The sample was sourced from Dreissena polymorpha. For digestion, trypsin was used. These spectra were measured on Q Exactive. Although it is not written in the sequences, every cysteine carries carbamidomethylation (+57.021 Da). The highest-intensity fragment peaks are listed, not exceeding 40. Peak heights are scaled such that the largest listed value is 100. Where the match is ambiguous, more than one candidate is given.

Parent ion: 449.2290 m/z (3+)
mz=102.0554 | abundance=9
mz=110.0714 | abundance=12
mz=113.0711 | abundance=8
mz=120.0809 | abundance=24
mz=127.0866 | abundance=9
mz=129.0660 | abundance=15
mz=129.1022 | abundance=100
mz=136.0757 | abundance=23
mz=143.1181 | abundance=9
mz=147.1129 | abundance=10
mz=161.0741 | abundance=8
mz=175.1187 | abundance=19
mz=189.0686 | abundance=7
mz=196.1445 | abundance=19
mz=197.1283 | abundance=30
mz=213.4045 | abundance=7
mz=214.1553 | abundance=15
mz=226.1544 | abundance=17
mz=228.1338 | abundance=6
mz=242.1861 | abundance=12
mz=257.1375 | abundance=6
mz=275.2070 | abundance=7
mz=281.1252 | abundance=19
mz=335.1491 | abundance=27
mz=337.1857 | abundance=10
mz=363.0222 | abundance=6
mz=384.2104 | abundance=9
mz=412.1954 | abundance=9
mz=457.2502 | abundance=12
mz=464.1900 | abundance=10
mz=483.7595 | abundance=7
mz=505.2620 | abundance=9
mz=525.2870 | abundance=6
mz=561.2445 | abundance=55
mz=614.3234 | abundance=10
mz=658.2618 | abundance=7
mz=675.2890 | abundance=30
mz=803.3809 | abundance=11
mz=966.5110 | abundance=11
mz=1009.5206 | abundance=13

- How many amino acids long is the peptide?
  It contains 11 residues.

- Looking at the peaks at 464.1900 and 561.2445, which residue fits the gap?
  The residue matching the gap of 97.0545 is proline (P), residue mass 97.0528.

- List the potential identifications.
    QIGMLKNPECR: secure

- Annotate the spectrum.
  [(561.2445, "y(4)"), (675.2890, "y(5)"), (335.1491, "y(2)"), (281.1252, "y(4)^2"), (175.1187, "y(1)"), (214.1553, "a(2)"), (803.3809, "y(6)"), (464.1900, "y(3)"), (102.0554, "immonium E"), (384.2104, "b(7)-18^2"), (658.2618, "y(5)-17"), (525.2870, "b(5)-18")]

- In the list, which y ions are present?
  y1, y2, y3, y4, y5 and y6.

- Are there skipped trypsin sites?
  Missed after K6; count 1.